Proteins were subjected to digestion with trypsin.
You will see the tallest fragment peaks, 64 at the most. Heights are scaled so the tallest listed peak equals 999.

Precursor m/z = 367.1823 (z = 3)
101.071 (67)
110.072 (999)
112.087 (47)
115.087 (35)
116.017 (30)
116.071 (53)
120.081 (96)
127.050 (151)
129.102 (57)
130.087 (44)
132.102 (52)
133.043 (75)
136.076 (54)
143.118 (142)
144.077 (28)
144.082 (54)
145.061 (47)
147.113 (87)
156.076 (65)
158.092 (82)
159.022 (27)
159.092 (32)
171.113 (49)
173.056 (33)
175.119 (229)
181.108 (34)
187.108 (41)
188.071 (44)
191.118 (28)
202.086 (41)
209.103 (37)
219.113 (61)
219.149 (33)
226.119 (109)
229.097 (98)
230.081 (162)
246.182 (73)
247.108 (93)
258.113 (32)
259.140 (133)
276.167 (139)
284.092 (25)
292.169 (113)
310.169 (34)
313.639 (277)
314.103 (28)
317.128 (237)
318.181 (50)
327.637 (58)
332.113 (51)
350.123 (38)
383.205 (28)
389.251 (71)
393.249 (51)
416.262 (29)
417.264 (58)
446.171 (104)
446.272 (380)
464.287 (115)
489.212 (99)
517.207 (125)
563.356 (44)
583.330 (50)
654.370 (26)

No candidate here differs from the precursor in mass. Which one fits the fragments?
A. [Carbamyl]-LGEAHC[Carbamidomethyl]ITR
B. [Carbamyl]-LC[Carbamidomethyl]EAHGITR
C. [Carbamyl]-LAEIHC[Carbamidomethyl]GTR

B: [Carbamyl]-LC[Carbamidomethyl]EAHGITR.

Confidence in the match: 90%
Explained peaks: 110.072: immonium H, 112.087: immonium R-NH3, 129.102: a1, 133.043: immonium C(cam), 143.118: GI-CO internal, 158.092: y1-NH3, 171.113: GI internal, 175.119: y1, 181.108: AH-CO internal, 209.103: AH internal, 259.140: y2-NH3, 276.167: y2, 292.169: y5++, 317.128: b2, 327.637: b5++, 383.205: y7-H2O++, 389.251: y3, 446.171: b3, 446.272: y4, 489.212: a4, 517.207: b4, 583.330: y5, 654.370: y6